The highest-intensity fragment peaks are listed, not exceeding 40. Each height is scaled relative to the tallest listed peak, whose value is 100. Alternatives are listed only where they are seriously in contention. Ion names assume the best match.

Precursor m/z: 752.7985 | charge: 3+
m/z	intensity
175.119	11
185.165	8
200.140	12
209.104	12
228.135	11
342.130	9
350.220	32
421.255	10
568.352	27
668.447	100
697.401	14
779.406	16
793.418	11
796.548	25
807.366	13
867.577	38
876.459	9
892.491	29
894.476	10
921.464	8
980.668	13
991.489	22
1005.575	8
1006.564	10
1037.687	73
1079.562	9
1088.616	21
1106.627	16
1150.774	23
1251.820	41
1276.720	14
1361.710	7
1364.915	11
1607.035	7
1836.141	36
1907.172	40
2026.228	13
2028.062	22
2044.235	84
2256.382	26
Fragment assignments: 175.12 = y1; 668.45 = y6; 796.55 = y7; 867.58 = y8; 980.67 = y9; 1037.69 = y10; 1150.77 = y11; 1251.82 = y12; 1364.92 = y13; 1607.04 = y15; 1836.14 = y17; 1907.17 = y18; 2044.24 = y19; 350.22 = b3; 421.26 = b4; 779.41 = b7; 892.49 = b8; 1005.58 = b9; 1106.63 = b10; 1276.72 = b12; 2026.23 = y19-H2O; 1088.62 = b10-H2O; 185.17 = a2; 2256.38 = precursor; 200.14 = AK internal; 209.10 = HA internal
What it could be:
1) VLHATQELITLGLAKPILIGR: very strong, 99%
Error: +0.3 ppm | Matched intensity: 80% | Backbone bonds with an ion: 14 of 20 | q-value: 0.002 | Measured neutral mass: 2255.374 Da | Order taken from the database: V1-L2, T5-Q6, P16-G20

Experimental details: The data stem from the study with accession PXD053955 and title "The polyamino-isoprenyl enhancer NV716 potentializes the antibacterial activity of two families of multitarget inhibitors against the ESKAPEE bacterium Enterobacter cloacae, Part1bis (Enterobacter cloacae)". This sample is of Enterobacter cloacae origin. Peptides were produced with trypsin as the protease. Tandem mass spectra were obtained on Q Exactive Plus. The peak lists were processed by MaxQuant, which moves fragments of known charge to their 1+ m/z.